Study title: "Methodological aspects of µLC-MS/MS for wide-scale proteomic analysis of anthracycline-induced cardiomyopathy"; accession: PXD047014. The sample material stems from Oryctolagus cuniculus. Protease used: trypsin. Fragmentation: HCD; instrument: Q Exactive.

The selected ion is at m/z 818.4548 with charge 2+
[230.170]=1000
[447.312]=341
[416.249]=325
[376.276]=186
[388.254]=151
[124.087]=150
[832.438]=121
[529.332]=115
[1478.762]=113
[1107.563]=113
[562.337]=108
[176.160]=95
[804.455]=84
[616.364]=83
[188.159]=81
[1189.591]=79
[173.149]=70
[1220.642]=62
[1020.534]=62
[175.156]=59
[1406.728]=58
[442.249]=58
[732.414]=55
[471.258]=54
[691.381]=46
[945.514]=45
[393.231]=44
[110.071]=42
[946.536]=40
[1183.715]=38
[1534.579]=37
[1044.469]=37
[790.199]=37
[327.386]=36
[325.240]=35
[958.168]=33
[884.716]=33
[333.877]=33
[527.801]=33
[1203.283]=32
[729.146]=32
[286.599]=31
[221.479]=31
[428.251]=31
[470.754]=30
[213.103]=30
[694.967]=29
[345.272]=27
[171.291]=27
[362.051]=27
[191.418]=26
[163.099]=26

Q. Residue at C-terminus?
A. Lysine (K)

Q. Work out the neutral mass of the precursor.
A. 1634.895 Da. Working: subtract the proton mass 1.00728 from the m/z, then multiply by 2.

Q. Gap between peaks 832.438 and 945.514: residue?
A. The spacing comes out at 113.076. That corresponds to leucine or isoleucine (L/I), residue mass 113.084.

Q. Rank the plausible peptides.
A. {"[TMT6plex]-WLSSEIEDAK[TMT6plex]": 0.99}

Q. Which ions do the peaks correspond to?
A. {"y1": 376.276, "y2": 447.312, "y3": 562.337, "y4": 691.381, "y5": 804.455, "y7": 1020.534, "y8": 1107.563, "y9": 1220.642, "b1": 416.249, "b2": 529.332, "b3": 616.364, "b5": 832.438, "b6": 945.514, "b8": 1189.591, "a1": 388.254, "tag ion": 230.170}

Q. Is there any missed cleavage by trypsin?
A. None were missed.